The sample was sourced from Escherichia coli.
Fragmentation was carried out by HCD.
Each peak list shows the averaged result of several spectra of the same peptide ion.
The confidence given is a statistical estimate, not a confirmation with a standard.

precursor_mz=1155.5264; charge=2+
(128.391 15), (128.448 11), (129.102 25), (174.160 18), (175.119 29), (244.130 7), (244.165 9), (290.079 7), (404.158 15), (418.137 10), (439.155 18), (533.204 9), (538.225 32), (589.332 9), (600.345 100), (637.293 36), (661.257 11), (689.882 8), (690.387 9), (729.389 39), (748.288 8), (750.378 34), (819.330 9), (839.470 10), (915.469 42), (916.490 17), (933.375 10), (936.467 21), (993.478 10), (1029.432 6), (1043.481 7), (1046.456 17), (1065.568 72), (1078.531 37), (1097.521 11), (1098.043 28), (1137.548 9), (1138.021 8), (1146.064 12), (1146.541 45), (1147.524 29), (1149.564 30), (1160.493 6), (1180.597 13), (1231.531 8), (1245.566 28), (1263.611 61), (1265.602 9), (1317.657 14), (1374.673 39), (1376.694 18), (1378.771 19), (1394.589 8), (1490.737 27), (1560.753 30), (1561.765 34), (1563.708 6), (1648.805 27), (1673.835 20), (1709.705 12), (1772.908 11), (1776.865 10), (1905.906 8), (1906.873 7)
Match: DKC(cam)EQ(deam)SANINAYWEPNTLR
Conf.: 0.80
Alternatives: DKC(cam)EQSAN(deam)INAYWEPNTLR (0.15)
Protein: UPF0482 protein YnfB (ynfB, P76170)
Protein positions: 83-101
Fragment ions under the best match:
(128.391 15) <?>, (128.448 11) <?>, (129.102 25) <?>, (174.160 18) <?>, (175.119 29) <y1>, (244.130 7) <b2>, (244.165 9) <?>, (290.079 7) <int(C(cam)E)>, (404.158 15) <b3>, (418.137 10) <?>, (439.155 18) <?>, (533.204 9) <b4>, (538.225 32) <?>, (589.332 9) <?>, (600.345 100) <y5>, (637.293 36) <?>, (661.257 11) <?>, (689.882 8) <?>, (690.387 9) <?>, (729.389 39) <y6>, (748.288 8) <?>, (750.378 34) <?>, (819.330 9) <?>, (839.470 10) <?>, (915.469 42) <y7>, (916.490 17) <?>, (933.375 10) <?>, (936.467 21) <?>, (993.478 10) <?>, (1029.432 6) <b9-H2O>, (1043.481 7) <?>, (1046.456 17) <?>, (1065.568 72) <?>, (1078.531 37) <y8>, (1097.521 11) <?>, (1098.043 28) <?>, (1137.548 9) <?>, (1138.021 8) <?>, (1146.064 12) <?>, (1146.541 45) <?>, (1147.524 29) <?>, (1149.564 30) <y9>, (1160.493 6) <?>, (1180.597 13) <?>, (1231.531 8) <?>, (1245.566 28) <?>, (1263.611 61) <y10>, (1265.602 9) <?>, (1317.657 14) <?>, (1374.673 39) <?>, (1376.694 18) <y11>, (1378.771 19) <?>, (1394.589 8) <?>, (1490.737 27) <y12>, (1560.753 30) <?>, (1561.765 34) <y13>, (1563.708 6) <?>, (1648.805 27) <y14>, (1673.835 20) <?>, (1709.705 12) <?>, (1772.908 11) <?>, (1776.865 10) <?>, (1905.906 8) <?>, (1906.873 7) <y16>